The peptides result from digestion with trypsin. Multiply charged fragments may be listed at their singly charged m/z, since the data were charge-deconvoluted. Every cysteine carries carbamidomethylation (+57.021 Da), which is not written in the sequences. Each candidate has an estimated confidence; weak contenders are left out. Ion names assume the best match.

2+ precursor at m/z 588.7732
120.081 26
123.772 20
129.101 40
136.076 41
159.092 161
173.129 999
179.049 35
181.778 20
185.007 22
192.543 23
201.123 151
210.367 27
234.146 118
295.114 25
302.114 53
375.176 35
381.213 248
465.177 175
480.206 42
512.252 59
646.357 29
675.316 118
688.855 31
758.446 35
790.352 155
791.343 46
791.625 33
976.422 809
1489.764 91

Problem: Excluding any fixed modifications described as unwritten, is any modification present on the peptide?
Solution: No modifications to list.

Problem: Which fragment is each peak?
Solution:
120.081 immonium F
129.101 y_1-18
136.076 immonium Y
159.092 immonium W
173.129 a_2
201.123 b_2
234.146 y_2
302.114 internal WD
381.213 y_3
465.177 internal WDY
480.206 y_7-17^2+
512.252 y_4
675.316 y_5
976.422 y_7

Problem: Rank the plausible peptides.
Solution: TVWDYMFSK
Reliability: confident, 99%

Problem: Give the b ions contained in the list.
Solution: b2.